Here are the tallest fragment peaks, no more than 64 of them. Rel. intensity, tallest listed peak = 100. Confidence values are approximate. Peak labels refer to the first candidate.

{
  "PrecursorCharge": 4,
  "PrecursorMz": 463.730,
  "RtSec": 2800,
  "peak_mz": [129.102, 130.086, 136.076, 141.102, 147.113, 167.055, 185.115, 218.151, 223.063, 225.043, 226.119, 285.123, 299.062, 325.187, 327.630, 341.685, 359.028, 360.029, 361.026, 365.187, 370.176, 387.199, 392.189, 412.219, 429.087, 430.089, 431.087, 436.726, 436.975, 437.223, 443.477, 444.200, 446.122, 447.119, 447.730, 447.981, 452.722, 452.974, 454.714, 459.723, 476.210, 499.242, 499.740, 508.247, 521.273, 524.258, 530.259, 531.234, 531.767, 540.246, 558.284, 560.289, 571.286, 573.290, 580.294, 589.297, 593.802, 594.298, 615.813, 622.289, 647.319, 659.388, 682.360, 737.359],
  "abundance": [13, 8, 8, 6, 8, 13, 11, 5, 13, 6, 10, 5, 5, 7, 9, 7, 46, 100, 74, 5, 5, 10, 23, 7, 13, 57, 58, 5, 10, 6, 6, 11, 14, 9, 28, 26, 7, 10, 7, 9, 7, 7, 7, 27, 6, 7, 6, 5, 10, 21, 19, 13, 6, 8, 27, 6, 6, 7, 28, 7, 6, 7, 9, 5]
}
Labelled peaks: nothing assigned
Proposed sequence: unknown
Neutral mass: 1850.891 Da

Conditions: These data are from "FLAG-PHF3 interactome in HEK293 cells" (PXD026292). Source organism: Homo sapiens. The sample: strain: HEK293T; material: cells (anti-FLAG immunoprecipitate); time: 48 h after transfection; extract: glycine eluate, trypsin digest. enzyme=trypsin. The instrument was Q Exactive, and the fragmentation method was HCD.